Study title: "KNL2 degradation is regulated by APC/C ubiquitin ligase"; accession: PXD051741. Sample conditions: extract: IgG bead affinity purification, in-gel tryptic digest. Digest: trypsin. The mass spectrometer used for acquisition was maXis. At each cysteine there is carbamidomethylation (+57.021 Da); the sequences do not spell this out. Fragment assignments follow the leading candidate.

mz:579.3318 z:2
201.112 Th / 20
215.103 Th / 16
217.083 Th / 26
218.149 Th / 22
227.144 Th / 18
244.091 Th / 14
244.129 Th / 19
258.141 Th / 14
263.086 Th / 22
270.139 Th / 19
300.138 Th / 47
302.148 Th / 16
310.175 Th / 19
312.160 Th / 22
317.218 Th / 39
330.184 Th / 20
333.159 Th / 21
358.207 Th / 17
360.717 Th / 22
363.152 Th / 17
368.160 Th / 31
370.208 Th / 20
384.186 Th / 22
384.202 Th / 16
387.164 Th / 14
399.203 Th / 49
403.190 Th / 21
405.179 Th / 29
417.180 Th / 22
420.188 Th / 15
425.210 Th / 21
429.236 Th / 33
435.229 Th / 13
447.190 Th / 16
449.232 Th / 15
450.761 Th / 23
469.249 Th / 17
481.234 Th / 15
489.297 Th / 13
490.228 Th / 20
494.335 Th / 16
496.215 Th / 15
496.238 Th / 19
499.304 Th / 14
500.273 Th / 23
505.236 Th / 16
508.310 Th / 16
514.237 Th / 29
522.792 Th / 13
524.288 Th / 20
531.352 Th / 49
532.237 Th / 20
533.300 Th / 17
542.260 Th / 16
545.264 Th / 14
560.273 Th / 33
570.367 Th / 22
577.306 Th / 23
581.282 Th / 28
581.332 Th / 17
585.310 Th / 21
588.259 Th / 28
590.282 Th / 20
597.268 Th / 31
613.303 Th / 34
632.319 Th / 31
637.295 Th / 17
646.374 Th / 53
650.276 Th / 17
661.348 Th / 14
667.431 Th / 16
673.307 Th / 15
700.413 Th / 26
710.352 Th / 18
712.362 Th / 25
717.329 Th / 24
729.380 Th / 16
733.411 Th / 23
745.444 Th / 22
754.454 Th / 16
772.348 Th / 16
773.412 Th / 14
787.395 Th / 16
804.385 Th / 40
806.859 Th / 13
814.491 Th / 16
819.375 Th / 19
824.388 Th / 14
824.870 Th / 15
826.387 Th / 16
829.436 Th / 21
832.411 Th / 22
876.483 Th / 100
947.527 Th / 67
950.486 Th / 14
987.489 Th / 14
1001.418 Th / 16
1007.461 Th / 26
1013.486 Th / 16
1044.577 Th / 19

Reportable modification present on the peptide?
No.

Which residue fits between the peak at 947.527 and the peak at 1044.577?
Difference 97.050, in line with proline (P) (residue mass 97.053).

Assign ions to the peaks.
218.15 is y2, 317.22 is y3, 531.35 is y5, 646.37 is y6, 745.44 is y7, 876.48 is y8, 947.53 is y9, 1044.58 is y10, 522.79 is y10^2, 710.35 is b7-H2O

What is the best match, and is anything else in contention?
IPAMVDTLVAK
Confidence: 99%

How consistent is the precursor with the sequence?
The calculated m/z is 579.3336, so the error is -3.1 ppm.

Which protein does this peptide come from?
65-kDa microtubule-associated protein 1 (MAP65-1, Q9FLP0), residues 430 to 440; number of other genes with the same peptide: 1.